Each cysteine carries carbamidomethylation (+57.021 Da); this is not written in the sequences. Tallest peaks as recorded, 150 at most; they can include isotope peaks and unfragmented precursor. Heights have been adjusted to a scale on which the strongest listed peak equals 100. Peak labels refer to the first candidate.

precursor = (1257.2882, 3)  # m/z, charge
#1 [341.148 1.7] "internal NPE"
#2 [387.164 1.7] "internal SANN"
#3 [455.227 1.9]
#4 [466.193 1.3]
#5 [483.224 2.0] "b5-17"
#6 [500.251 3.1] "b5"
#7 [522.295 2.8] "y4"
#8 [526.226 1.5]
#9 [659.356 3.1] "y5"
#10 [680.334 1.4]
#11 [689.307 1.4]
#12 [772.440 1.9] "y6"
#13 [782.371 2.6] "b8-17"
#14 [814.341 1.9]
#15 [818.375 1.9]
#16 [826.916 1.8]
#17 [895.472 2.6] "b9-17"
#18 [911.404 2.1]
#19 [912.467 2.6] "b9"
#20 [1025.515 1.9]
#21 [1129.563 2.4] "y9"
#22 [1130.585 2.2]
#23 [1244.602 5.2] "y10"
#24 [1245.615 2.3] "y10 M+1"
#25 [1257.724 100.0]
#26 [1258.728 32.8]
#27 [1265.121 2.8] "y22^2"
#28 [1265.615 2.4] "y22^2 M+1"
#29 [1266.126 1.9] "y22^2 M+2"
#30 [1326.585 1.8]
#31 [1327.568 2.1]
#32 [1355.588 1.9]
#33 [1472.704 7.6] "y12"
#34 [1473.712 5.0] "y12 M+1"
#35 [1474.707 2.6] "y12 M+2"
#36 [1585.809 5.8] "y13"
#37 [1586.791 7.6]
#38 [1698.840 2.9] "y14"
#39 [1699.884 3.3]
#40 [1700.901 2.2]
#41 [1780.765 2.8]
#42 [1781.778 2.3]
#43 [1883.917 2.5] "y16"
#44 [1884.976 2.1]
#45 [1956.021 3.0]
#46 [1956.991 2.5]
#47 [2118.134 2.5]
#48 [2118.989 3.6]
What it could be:
1. ISANNLEGLNTNPENAYANAIIDIDENNIHDFIK (90%)
Elemental formula: C163H253N45O58
Intensity explained: 26%
Backbone bonds with an ion: 12 of 33
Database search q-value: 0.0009
Measured neutral mass: 3768.843 Da
Residues whose order the peaks leave open: I1-N5, L6-L9, N10-N12, P13-A18, N19-A20, D23-I24, E26-N28, D31-K34

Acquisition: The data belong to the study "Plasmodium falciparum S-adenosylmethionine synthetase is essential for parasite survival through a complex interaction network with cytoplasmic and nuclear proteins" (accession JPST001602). The study characterises S-adenosylmethionine synthetase (PfSAMS) of Plasmodium falciparum with a conditional knockdown and proximity-dependent biotin identification (BioID). Parasite lines expressing PfSAMS fused to GFP-BirA were biotin-labelled, and biotinylated proteins from schizonts or gametocytes were enriched on streptavidin and compared with controls to define the PfSAMS interaction network. Conditions of this sample: organism: Plasmodium falciparum; strain: NF54; extract: streptavidin pull-down of biotinylated proteins; method: nanoLC-MS/MS Orbitrap Exploris 480 DDA positive mode. Protease used: trypsin. The data were collected using HCD fragmentation.